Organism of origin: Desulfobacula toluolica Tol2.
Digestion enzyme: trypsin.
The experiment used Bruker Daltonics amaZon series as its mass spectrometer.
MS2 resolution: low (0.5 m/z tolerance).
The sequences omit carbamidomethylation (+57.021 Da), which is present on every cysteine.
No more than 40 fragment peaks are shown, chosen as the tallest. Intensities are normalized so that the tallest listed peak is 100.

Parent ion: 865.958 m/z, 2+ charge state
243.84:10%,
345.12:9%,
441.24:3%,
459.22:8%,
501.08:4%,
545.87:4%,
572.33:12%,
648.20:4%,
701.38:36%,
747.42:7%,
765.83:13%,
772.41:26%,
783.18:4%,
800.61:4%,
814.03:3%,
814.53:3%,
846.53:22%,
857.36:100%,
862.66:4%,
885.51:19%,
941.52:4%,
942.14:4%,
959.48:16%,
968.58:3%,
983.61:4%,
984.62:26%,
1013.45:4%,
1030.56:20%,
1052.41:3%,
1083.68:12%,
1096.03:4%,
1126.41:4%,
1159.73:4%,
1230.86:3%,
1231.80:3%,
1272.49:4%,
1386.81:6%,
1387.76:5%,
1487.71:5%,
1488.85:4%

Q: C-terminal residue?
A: K, that is, lysine.

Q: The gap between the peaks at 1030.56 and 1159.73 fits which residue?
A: The match is glutamate (E): gap 129.17, residue mass 129.04.

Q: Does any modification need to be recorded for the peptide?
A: The answer is no.

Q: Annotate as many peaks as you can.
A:
| m/z | ion |
|---|---|
| 243.84 | y2 +PK |
| 345.12 | y3 +T |
| 459.22 | y4 +N |
| 572.33 | y5 +I |
| 701.38 | y6 +E |
| 772.41 | y7 +A |
| 885.51 | y8 +L |
| 984.62 | y9 +V |
| 1083.68 | y10 +V |
| 1230.86 | y11 +F |
| 765.83 | y14++ +QGD |
| 501.08 | b5 |
| 648.20 | b6 +F |
| 747.42 | b7 +V |
| 846.53 | b8 +V |
| 959.48 | b9 +L |
| 1030.56 | b10 +A |
| 1159.73 | b11 +E |
| 1272.49 | b12 +I |
| 1386.81 | b13 +N |
| 1487.71 | b14 +T |
| 441.24 | y4-H2O |
| 800.61 | y15-H2O++ |
| 941.52 | b9-H2O |
| 1013.45 | b10-NH3 |
| 857.36 | precursor-H2O++ |
| 1231.80 | y11 M+1 |
| 1387.76 | b13 M+1 |
| 1488.85 | b14 M+1 |

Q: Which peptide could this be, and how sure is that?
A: LSQGDFVVLAEINTPK (prob. 0.99)